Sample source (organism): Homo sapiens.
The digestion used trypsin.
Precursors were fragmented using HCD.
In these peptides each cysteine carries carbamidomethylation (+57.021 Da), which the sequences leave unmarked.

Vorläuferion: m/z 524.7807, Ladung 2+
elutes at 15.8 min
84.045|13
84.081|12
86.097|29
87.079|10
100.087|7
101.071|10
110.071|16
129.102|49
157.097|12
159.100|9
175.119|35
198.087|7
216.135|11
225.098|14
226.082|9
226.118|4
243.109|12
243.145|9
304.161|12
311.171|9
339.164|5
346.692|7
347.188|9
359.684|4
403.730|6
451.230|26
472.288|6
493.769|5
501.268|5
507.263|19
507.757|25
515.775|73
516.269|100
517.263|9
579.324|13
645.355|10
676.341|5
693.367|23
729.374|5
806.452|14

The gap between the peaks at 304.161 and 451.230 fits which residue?
The peaks are 147.069 apart, matching phenylalanine (F) with residue mass 147.068.

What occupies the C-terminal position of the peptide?
Arginine [R].

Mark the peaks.
| m/z | ion |
|---|---|
| 516.269 | parent-NH3++ |
| 515.775 | parent-H2O++ |
| 175.119 | y1 |
| 86.097 | imm. L/I |
| 451.230 | y3 |
| 693.367 | y5 |
| 225.098 | b2-H2O |
| 806.452 | y6 |
| 579.324 | y4 |
| 84.045 | imm. E-H2O |
| 84.081 | imm. K-NH3 |
| 243.109 | b2 |
| 304.161 | y2 |
| 101.071 | a1 |
| 226.082 | b2-NH3 |
| 243.145 | int(NK) |
| 347.188 | y5++ |
| 403.730 | y6++ |
| 676.341 | y5-NH3 |
| 339.164 | b3-NH3 |

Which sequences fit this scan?
QNINKFER - 99%